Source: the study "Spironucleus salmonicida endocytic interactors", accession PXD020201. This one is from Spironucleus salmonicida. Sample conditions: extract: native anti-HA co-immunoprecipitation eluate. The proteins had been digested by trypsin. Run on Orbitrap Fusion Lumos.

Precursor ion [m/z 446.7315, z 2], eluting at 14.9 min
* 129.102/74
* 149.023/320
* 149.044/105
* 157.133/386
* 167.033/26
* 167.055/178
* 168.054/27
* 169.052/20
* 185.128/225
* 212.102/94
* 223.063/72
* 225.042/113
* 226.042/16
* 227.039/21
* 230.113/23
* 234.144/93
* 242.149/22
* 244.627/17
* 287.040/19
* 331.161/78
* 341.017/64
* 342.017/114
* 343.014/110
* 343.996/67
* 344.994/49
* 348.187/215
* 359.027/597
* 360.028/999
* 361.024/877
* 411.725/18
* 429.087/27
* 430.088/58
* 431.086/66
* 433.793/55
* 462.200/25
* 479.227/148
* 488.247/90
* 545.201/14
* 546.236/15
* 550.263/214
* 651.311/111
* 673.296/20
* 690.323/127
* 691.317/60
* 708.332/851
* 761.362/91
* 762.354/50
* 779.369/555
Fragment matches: [(234.144, "y2"), (348.187, "y3"), (479.227, "y4"), (550.263, "y5"), (651.311, "y6"), (708.332, "y7"), (779.369, "y8"), (185.128, "b2"), (242.149, "b3"), (129.102, "y1-H2O"), (331.161, "y3-NH3"), (462.200, "y4-NH3"), (690.323, "y7-H2O"), (761.362, "y8-H2O"), (157.133, "a2"), (212.102, "int AGT-H2O"), (230.113, "int AGT")]
Ranking: {"LAGTAMNSK": "secure, 99%"}
PTMs: none; Calculated mass: 891.4484 Da; Mass error: +0.1 ppm; Explained intensity: 44%; Bonds covered: 7 of 8; Taxon: Spironucleus salmonicida